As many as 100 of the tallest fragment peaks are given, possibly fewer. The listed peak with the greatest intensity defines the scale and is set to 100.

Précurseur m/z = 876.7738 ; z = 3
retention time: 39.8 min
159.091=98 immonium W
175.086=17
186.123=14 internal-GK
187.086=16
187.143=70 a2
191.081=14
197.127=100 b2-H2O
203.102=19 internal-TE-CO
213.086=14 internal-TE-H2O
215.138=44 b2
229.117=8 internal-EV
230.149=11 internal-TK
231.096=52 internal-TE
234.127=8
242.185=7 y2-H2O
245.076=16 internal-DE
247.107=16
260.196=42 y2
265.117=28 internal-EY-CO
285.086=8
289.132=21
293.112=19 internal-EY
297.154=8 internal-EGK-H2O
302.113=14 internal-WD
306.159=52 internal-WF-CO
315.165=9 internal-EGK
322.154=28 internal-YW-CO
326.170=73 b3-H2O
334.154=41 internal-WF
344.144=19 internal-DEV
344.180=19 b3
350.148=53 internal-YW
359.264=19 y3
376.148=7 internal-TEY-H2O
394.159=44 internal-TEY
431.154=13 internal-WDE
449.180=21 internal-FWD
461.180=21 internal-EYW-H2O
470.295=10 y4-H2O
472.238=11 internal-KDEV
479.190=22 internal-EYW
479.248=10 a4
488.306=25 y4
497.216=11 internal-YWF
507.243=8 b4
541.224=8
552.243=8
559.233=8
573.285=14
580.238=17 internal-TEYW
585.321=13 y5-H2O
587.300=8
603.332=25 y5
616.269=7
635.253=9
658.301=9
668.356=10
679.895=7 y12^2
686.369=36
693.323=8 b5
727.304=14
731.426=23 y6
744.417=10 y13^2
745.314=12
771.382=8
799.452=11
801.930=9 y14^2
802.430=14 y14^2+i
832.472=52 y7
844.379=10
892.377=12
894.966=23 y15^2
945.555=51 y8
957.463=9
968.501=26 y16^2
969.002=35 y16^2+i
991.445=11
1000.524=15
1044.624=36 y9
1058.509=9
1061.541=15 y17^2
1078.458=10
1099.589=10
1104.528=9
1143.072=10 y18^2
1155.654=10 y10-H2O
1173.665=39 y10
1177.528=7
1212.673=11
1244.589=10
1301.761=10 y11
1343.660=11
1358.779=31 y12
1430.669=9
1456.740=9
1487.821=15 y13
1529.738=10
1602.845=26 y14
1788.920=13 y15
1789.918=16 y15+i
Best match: ITEYWFWDEGKEVLTKDEVLK
Estimated probability: 99%
Lower-ranked matches: none
Modified residues: none; Molecular formula: C124H182N26O37; Calculated mass: 2627.3159 Da; Mass error: -6.2 ppm; Matched intensity: 79%; Cleavages seen: 18 of 20; Organism: Flavobacterium johnsoniae; Neutral mass: 2627.300 Da

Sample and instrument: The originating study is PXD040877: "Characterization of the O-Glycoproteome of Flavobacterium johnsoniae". Sample organism: Flavobacterium johnsoniae UW101. The proteins were cleaved with trypsin. Run on Orbitrap Fusion Lumos.